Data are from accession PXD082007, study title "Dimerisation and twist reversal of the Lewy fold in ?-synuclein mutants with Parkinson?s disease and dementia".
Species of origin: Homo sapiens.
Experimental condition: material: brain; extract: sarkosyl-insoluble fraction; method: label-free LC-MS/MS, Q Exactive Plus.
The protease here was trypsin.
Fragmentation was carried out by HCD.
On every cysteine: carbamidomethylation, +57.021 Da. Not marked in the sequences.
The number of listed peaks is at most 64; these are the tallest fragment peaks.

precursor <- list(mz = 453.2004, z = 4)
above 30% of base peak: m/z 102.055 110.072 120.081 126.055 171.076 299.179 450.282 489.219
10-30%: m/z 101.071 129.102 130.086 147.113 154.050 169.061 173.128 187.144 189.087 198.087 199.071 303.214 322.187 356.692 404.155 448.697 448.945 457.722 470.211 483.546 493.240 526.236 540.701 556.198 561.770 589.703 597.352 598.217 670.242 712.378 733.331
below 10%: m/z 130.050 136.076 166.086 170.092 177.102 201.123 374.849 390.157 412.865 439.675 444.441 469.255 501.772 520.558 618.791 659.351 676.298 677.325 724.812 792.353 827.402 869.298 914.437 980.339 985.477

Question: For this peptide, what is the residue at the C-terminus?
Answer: That is lysine (K).

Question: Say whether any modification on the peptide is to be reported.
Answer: None.

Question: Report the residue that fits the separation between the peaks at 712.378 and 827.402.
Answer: The gap comes to 115.024. The residue that fits is aspartate (D), residue mass 115.027.

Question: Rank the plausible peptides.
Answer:
1. QSEGGDNHASDDFFRK - 99%

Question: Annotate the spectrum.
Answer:
a1 101.07
immonium E 102.06
immonium H 110.07
immonium F 120.08
y1-H2O 129.10
y1-NH3 130.09
y1 147.11
b2-H2O 198.09
b2-NH3 199.07
y4++ 299.18
y2 303.21
y5++ 356.69
y9+++ 374.85
b8-H2O++ 404.16
y10+++ 412.87
b9-H2O++ 439.68
p-H2O++++ 448.70
p-NH3++++ 448.95
y3 450.28
y7++ 457.72
y12+++ 470.21
y13+++ 489.22
y8++ 493.24
b11-H2O++ 540.70
b6-H2O 556.20
y9++ 561.77
y4 597.35
b12-H2O++ 598.22
y10++ 618.79
b7-H2O 670.24
y11++ 676.30
y5 712.38
y13-NH3++ 724.81
y13++ 733.33
y6 827.40
y7 914.44
y8 985.48

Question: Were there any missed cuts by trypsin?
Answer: Count: 1. Location: after R15.

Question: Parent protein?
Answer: 4-aminobutyrate aminotransferase, mitochondrial (ABAT, P80404), residues 296 to 311.